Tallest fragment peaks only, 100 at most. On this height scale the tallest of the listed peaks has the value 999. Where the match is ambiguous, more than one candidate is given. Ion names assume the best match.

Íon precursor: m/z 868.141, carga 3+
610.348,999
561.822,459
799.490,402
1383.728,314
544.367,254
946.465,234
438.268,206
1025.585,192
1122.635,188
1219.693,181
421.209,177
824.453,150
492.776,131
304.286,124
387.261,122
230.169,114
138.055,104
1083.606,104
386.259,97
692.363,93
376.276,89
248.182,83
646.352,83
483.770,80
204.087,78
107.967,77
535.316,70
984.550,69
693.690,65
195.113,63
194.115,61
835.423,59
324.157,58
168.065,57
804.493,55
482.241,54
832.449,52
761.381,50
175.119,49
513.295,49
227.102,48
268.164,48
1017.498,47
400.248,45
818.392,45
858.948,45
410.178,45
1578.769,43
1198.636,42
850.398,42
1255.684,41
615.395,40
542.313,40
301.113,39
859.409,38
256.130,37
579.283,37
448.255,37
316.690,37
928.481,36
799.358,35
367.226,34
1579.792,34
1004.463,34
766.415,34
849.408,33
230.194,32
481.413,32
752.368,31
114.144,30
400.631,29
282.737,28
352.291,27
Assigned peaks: 376.276 [y1 +K(tmt)], 544.367 [y3 +PA], 615.395 [y4 +A], 799.490 [y6 +PS], 400.248 [y6 2+], 1025.585 [y8 +PE], 513.295 [y8 2+], 1122.635 [y9 +P], 561.822 [y9 2+], 1219.693 [y10 +P], 610.348 [y10 2+], 367.226 [b1 +(tmt)-H], 438.268 [b2 +A], 535.316 [b3 +P], 268.164 [b3 2+], 316.690 [b4 2+ +P], 984.550 [b8], 492.776 [b8 2+], 1083.606 [b9 +V], 542.313 [b9 2+], 1198.636 [b10 +N(deam)], 1383.728 [b12 +GQ], 692.363 [b12 2+], 928.481 [y17-H2O 2+], 448.255 [b7-H2O 2+], 483.770 [b8-H2O 2+], 195.113 [internal-PP], 227.102 [internal-PE], 256.130 [internal-PSA], 301.113 [internal-N(deam)GQ], 324.157 [internal-PPE], 421.209 [internal-PPPE], 230.169 [whole tag]
Best candidate: (tmt)-HAPPPPSAVN(deam)GQPPPEPSAPAK(tmt) (98%)
Modified residues: a TMT 6/10/11-plex tag on the N-terminus, deamidation on N10 and a TMT 6/10/11-plex tag on K22
Matched intensity: 66%
Bond coverage: 14 of 21
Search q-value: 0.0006
Protein's organism: Rattus norvegicus
Neutral mass: 2601.401 Da
Order not fixed by the main ion series: P5-A8, G11-Q12, P15-E16, P17-S18, P20-A21

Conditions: Taxonomy: Rattus norvegicus. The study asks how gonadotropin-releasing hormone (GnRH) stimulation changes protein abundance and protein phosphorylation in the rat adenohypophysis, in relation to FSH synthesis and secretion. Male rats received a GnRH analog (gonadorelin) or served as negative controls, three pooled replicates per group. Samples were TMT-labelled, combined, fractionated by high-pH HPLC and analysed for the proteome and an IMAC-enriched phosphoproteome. Sample conditions: material: adenohypophysis; multiplexed conditions: negative control and GnRH (gonadorelin) treated. Digestion was done with trypsin. Instrument: Q Exactive HF; fragmentation: HCD.